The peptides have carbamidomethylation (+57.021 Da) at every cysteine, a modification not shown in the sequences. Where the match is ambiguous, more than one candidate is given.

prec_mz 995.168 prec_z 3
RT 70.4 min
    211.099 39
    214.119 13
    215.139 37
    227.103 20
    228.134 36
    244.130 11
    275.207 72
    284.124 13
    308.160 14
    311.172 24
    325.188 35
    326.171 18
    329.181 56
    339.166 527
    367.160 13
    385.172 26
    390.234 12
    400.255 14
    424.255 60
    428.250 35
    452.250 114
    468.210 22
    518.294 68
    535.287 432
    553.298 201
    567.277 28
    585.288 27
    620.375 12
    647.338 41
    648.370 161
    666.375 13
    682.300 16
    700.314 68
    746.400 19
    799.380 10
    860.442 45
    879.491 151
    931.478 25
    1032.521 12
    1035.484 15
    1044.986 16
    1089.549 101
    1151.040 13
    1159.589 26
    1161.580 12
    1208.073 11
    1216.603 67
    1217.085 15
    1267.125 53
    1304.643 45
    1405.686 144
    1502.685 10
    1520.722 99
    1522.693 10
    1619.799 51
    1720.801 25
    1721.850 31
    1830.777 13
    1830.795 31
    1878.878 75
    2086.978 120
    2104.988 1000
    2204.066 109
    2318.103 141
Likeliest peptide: (-17.03)-QVQITINVPEGTTVDTSGAGTANVEGADKK [confident]
Calculated mass: 2982.4782 Da | Matched intensity: 88% | Protein's organism: Sordaria macrospora
Assignments:
mz,ion
2104.988,y22
339.166,b3
535.287,b5-18
553.298,b5
648.370,b6-18
879.491,b8
1405.686,y15
2318.103,y24
2086.978,y22-18
452.250,b4
2204.066,y23
1089.549,y11
1520.722,y16
1878.878,y20
275.207,y2
518.294,y5
424.255,a4
329.181,TIN internal
1619.799,y17
1304.643,y14
860.442,y8
647.338,y6
215.139,IT internal
228.134,VQ internal
428.250,TINV internal
585.288,PEGTTV internal
385.172,PEGT internal
1720.801,y18
931.478,y9
311.172,a3
227.103,PE internal
746.400,y7
326.171,VPE internal
308.160,VPE-18 internal
284.124,PEG internal
666.375,b6
214.119,NV internal
1151.040,y24-17^2+
390.234,y3
1032.521,y10
244.130,DK internal
1502.685,y16-18

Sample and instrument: Origin (species): Sordaria macrospora. Recorded for this sample: strain: R19027 (wild type); genotype: wild type; genome: PRJNA391581; material: mycelium; time: 7 days; medium: BMM liquid medium; method: trypsin digestion, pH 8. Proteolysis was carried out with trypsin.